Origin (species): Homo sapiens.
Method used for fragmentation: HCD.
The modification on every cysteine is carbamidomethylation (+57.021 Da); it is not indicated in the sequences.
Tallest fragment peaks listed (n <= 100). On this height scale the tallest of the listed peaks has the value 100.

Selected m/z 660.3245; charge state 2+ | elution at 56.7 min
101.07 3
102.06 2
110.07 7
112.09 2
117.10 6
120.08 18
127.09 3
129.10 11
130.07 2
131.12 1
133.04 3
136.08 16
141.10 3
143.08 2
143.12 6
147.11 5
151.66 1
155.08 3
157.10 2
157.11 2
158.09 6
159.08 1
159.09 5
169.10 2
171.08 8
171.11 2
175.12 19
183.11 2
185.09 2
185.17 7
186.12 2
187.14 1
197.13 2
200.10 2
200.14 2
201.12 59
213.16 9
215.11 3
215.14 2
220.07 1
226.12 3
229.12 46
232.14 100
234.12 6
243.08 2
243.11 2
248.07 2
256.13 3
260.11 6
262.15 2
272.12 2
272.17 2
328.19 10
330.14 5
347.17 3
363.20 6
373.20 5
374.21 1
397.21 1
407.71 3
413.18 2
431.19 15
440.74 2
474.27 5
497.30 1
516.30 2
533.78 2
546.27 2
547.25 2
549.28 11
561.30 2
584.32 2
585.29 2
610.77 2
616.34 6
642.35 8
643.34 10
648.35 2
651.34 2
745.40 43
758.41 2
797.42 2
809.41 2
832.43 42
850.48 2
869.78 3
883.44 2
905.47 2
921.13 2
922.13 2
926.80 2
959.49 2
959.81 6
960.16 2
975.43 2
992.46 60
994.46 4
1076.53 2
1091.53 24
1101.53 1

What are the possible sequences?
- DIVCSPVWTSR - confident, 99%

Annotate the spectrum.
y1 175.12, y2 262.15, y3 363.20, y4 549.28, y5 648.35, y6 745.40, y6²⁺ 373.20, y7 832.43, y8 992.46, y9 1091.53, y9²⁺ 546.27, b2 229.12, b3 328.19, y1-H2O 157.11, y1-NH3 158.09, y7-H2O²⁺ 407.71, y8-NH3 975.43, a2 201.12, internal-SP-CO 157.10, internal-SP 185.09, internal-IV-CO 185.17, internal-PV 197.13, internal-IV 213.16, internal-CS-CO 220.07, internal-CS 248.07, internal-VC 260.11, imm. R-NH3 112.09, imm. C(cam) 133.04, imm. W 159.09

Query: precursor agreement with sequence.
By calculation the m/z is 660.3243, which means an error of +0.4 ppm.